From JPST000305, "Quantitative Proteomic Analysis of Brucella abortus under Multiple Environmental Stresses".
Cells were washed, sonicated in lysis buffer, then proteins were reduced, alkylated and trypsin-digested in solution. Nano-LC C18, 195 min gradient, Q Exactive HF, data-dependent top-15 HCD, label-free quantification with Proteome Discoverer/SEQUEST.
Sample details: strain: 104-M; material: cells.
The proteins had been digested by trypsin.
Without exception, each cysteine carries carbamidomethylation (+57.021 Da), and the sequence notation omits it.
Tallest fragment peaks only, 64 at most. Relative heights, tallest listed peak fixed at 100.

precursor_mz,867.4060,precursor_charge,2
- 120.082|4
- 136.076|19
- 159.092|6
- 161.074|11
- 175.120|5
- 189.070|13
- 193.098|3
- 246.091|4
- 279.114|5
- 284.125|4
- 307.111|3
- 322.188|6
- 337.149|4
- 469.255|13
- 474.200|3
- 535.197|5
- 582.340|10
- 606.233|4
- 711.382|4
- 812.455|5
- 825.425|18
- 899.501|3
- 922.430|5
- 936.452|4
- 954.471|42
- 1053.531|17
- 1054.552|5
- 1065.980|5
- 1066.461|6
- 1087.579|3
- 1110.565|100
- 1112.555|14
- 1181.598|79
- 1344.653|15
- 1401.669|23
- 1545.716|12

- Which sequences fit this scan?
  GMGSGYAGVENELFFR (very strong, 99%)

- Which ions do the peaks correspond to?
  175.12: y1
322.19: y2
469.26: y3
582.34: y4
711.38: y5
825.43: y6
954.47: y7
1053.53: y8
1110.57: y9
1181.60: y10
1344.65: y11
1401.67: y12
1545.72: y14
189.07: b2
246.09: b3
936.45: y7-H2O
535.20: b6-H2O
606.23: b7-H2O
161.07: a2
120.08: Imm-F
136.08: Imm-Y